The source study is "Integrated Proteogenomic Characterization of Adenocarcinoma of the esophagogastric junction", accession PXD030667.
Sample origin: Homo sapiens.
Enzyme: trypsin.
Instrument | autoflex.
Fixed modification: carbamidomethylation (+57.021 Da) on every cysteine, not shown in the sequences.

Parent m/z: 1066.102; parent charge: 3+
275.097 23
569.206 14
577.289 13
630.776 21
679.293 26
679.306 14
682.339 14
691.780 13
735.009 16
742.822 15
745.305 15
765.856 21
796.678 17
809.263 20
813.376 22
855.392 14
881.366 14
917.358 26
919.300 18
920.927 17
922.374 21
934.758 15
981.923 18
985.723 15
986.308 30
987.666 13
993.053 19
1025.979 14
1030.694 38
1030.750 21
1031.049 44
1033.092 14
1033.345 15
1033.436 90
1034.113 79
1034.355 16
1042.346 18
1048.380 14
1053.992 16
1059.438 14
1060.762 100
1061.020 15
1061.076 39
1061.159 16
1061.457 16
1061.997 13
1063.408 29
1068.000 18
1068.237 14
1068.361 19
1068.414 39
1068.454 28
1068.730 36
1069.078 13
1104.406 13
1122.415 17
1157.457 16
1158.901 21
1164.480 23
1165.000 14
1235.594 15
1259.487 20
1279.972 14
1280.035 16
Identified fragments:
y19++	1033.436
y17-H2O++	917.358
Sequence: RPGAS(+79.97)PTGETPTIEEGEEDEDEASEAEGAR, 0.20; or RPGASPTGET(+79.97)PTIEEGEEDEDEASEAEGAR, 0.20; or RPGASPTGETPTIEEGEEDEDEAS(+79.97)EAEGAR, 0.15
Precursor neutral mass: 3195.284 Da